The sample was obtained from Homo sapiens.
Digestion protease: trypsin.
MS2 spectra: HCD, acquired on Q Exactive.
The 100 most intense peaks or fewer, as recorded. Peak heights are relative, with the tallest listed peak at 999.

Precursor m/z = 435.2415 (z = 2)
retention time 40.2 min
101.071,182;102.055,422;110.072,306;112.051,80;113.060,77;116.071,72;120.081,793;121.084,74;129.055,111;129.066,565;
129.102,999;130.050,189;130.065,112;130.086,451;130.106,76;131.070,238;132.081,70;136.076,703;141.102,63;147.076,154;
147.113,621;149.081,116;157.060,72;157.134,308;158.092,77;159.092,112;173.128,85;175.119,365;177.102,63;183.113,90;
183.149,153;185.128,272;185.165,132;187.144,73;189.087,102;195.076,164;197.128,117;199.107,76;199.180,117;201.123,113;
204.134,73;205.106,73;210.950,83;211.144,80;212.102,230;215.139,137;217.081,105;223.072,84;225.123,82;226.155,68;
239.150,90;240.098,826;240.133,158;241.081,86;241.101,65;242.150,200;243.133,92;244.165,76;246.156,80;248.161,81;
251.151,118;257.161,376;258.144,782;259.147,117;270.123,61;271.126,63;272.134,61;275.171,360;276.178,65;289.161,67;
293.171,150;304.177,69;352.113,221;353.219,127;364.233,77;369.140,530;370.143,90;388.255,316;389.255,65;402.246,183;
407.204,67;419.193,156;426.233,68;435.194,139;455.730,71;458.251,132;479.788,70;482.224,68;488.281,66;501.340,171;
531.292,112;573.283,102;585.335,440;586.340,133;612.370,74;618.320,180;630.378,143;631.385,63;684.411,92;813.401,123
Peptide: [Gln->pyro-Glu]-QQELIQK (confidence 0.99)
Elemental formula: C38H64N10O13 | Calculated monoisotopic mass: 868.4654 Da | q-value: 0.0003 | Order not shown by the fragments: Q1-Q2
Annotation: 147.113 is y1 +K | 275.171 is y2 +Q | 388.255 is y3 +I | 501.340 is y4 +L | 630.378 is y5 +E | 240.098 is b2 +[Gln->pyro-Glu]-QQ | 369.140 is b3 +E | 482.224 is b4 +L | 129.102 is y1-H2O | 130.086 is y1-NH3 | 257.161 is y2-H2O | 258.144 is y2-NH3 | 612.370 is y5-H2O | 223.072 is b2-NH3 | 352.113 is b3-NH3 | 212.102 is a2 | 426.233 is precursor-H2O^2 | 101.071 is imm. Q | 102.055 is imm. E | 241.101 is b2 M+1 | 259.147 is y2-NH3 M+1 | 370.143 is b3 M+1 | 389.255 is y3 M+1 | 631.385 is y5 M+1